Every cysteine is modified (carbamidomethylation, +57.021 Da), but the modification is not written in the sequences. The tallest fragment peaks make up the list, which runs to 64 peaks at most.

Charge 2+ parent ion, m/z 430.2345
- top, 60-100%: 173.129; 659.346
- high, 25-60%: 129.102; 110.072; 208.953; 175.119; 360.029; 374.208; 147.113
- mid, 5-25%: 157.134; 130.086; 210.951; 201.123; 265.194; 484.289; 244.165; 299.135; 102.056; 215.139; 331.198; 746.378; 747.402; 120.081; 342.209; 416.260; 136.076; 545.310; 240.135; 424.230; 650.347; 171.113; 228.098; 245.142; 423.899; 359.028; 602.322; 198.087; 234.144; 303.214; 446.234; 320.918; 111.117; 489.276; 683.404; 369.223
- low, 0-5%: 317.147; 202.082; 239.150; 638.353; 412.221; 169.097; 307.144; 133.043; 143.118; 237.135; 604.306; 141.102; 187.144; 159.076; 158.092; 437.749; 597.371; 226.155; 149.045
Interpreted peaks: 175.119 -> y1; 416.260 -> y4; 545.310 -> y5; 602.322 -> y6; 659.346 -> y7; 201.123 -> b2; 158.092 -> y1-NH3; 240.135 -> b3-H2O; 173.129 -> a2; 102.056 -> immonium E
Potential peptides: {"SLGGEAAVR": "confident, 99%"}
Formula: C35H62N12O13
Monoisotopic mass: 858.4559 Da
Mass error: -1.7 ppm
Explained intensity: 32%
Backbone bonds with an ion: 5 of 8
Measured neutral mass: 858.454 Da
Order not shown by the fragments: S1-L2, A6-V8

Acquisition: In terms of species, the sample is from Mus musculus. The sample: strain: E14 mouse embryonic stem cells; material: cell lysate; genotype: stable expression of human PADI4; extract: cyclic peptide pull-down. Digestion: trypsin. Data were collected with HCD fragmentation on Q Exactive.